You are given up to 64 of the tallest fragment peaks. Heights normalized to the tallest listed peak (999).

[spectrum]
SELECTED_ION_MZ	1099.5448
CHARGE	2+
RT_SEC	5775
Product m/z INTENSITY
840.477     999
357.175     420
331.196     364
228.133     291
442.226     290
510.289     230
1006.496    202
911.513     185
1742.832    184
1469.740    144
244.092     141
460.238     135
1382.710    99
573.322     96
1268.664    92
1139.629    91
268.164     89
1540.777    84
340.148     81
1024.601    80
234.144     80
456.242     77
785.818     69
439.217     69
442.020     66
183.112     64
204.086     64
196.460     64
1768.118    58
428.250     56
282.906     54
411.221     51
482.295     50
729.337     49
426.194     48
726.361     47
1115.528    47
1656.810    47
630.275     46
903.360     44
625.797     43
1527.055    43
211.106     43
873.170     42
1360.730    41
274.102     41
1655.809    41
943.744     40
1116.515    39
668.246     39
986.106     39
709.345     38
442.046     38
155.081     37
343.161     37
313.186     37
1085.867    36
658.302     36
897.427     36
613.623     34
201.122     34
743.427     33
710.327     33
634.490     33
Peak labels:
234.144	y2 +SK
331.196	y3 +P
460.238	y4 +E
573.322	y5 +I
743.427	y7 +GL
840.477	y8 +P
911.513	y9 +A
1024.601	y10 +L
1139.629	y11 +D
1268.664	y12 +E
1382.710	y13 +N
1469.740	y14 +S
1540.777	y15 +A
1655.809	y16 +D
1742.832	y17 +S
228.133	b2 +LN
357.175	b3 +E
456.242	b4 +V
658.302	b6 +SD
729.337	b7 +A
313.186	y3-18
442.226	y4-18
211.106	b2-17
340.148	b3-17
439.217	b4-17
428.250	a4
155.081	internal-PG
244.092	internal-NE
268.164	internal-PGL
274.102	internal-SDA
343.161	internal-NEV
510.289	internal-PGLIE
1656.810	y16 M+1
Candidate peptides:
  LNEVSDASNEDLAPGLIEPSK - 99%
Modifications: none
Formula: C93H152N24O37
Calculated monoisotopic mass: 2197.0750 Da
Error: +0.0 ppm
Share of listed intensity explained: 75%
From protein: non-specific serine/threonine protein kinase (SLK, A0A671WEK7)
Taxon: Sparus aurata

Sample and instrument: Sample organism: Sparus aurata. Experimental condition: material: skin mucus; treatment: hypoxia. enzyme=trypsin. Source instrument: Q Exactive.